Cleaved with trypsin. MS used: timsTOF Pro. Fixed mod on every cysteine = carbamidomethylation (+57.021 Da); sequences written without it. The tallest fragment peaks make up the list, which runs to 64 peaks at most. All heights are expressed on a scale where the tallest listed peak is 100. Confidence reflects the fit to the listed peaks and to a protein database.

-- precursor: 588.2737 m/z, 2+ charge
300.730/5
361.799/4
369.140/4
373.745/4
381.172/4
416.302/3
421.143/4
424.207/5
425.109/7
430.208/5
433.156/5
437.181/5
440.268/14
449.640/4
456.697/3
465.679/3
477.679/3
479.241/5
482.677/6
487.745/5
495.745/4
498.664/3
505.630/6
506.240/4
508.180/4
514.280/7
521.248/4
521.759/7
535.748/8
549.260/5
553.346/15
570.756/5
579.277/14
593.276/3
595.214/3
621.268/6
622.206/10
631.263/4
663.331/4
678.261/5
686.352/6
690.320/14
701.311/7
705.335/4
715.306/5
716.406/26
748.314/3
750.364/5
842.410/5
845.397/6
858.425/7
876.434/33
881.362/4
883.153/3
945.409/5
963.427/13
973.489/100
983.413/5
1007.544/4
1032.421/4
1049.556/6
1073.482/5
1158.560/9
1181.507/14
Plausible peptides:
- DSPCYIGVHK (prob. 99%)
Modifications: only the fixed ones | Chemical formula: C51H78N14O16S | Theoretical neutral mass: 1174.5441 Da | Precursor mass error: -9.6 ppm | Bonds covered: 5 of 9 | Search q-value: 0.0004 | Observed mass: 1174.533 Da | Order not shown by the fragments: D1-S2, G7-K10
Assigned peaks: 430.208: y7-NH3++; 437.181: int(CYI); 440.268: y4; 521.759: y9-H2O++; 553.346: y5; 579.277: parent-H2O++; 716.406: y6; 876.434: y7; 973.489: y8